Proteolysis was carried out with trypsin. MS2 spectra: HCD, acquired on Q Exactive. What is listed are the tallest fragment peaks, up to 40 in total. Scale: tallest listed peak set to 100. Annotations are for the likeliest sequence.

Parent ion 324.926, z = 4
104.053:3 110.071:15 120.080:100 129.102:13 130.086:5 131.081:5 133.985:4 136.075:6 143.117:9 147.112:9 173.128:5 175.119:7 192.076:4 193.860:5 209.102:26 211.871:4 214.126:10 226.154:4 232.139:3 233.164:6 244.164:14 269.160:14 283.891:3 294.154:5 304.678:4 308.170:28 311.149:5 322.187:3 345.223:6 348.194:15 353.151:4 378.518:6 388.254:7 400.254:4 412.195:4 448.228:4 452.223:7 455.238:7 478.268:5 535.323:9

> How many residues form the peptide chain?
12 amino acid residues.

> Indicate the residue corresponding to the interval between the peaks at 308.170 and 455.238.
The spacing of 147.068 matches phenylalanine (F), whose residue mass is 147.068.

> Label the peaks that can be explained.
110.071 is imm H; 120.080 is imm F; 129.102 is y1-H2O; 130.086 is y1-NH3; 147.112 is y1; 209.102 is b2; 226.154 is y2-H2O; 244.164 is y2; 269.160 is y5(2+); 294.154 is HGV internal; 304.678 is y6(2+); 308.170 is b3; 348.194 is y7(2+); 400.254 is y4; 455.238 is b4

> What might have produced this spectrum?
AHVFFSAHGVPK [99%]

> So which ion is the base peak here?
The peak at m/z 120.080 is imm F: the immonium ion of phenylalanine.